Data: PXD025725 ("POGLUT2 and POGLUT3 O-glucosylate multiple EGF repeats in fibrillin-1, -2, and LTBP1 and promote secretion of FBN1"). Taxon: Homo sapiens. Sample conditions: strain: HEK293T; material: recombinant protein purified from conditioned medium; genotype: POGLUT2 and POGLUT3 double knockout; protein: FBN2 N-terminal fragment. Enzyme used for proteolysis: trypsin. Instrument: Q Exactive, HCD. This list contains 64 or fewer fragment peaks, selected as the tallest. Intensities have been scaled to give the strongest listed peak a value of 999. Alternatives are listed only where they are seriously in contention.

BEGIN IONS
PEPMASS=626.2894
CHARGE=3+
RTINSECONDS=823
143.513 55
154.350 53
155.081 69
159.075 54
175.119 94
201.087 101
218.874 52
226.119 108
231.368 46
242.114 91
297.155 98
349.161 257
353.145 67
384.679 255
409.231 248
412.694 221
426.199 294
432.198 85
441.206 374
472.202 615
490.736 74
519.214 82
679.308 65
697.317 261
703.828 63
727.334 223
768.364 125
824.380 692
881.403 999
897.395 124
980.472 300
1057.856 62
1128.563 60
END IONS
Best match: [Carbamidomethyl]-PSETPQAEVGPTGC[Carbamidomethyl]PHR
Confidence: 90%
Molecular formula: C77H121N25O28S
Intensity explained: 83%
Bonds covered: 10 of 16
Protein: Cystathionine beta-synthase (CBS, P35520)
Fragment matches: 155.081 [b1] | 159.075 [int. TG] | 175.119 [y1] | 201.087 [int. AE] | 226.119 [int. PQ] | 242.114 [b2] | 297.155 [int. PQA] | 353.145 [b3-H2O] | 409.231 [y3] | 412.694 [y7^2] | 426.199 [int. PQAE] | 432.198 [y8-H2O^2] | 441.206 [y8^2] | 472.202 [b4] | 490.736 [y9^2] | 679.308 [b6-H2O] | 697.317 [b6] | 727.334 [y6] | 824.380 [y7] | 881.403 [y8] | 897.395 [b8] | 980.472 [y9]